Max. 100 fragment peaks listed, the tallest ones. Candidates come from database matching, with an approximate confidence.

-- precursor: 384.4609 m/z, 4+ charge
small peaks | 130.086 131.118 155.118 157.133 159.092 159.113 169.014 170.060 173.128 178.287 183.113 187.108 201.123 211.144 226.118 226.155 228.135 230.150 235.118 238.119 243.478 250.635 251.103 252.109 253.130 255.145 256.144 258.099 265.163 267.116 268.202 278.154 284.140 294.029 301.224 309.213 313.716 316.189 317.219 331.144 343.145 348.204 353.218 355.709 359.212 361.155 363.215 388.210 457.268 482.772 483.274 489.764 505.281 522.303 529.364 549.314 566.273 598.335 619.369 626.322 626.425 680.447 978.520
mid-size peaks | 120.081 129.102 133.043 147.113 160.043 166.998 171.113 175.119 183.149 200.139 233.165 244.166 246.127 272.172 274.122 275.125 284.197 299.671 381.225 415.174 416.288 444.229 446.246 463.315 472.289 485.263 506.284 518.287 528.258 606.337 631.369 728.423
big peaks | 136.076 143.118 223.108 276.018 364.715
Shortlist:
1. GLIC[Carbamidomethyl]ISYPLHHPK (99%)
Elemental formula: C71H111N19O17S
Error: +1.2 ppm
Matched intensity: 41%
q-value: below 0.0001
Source protein: Testis-expressed protein 30 (Tex30, Q3TUU5)
Location: 126-138
Organism: Mus musculus
Measured neutral mass: 1533.814 Da
Order not shown by the fragments: G1-L2
Matched peaks: 129.102 [y1-18], 130.086 [y1-17], 133.043 [C(cam) immonium], 136.076 [Y immonium], 143.118 [a2], 147.113 [y1], 171.113 [b2], 226.155 [y2-18], 243.478 [y6^3+], 244.166 [y2], 284.197 [b3], 316.189 [y5^2+], 343.145 [internal C[Carbamidomethyl]IS-18], 348.204 [internal PLH], 361.155 [internal C[Carbamidomethyl]IS], 363.215 [y3-18], 364.715 [y6^2+], 381.225 [y3], 388.210 [internal LHH], 444.229 [b4], 446.246 [y7^2+], 485.263 [internal PLHH], 489.764 [y8^2+], 518.287 [y4], 626.322 [y10^2+], 631.369 [y5], 728.423 [y6], 978.520 [y8]

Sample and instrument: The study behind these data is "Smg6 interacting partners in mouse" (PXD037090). Organism of origin: Mus musculus. Conditions of this sample: material: chromatoid body from testis; genotype: Smg6 germ-cell conditional knockout (Ngn3-Cre); extract: DDX4 immunoprecipitation (chromatoid body isolation). Enzymatic digestion was performed using trypsin. The peptide ions were fragmented by HCD; the mass spectrometer was LTQ Orbitrap Elite.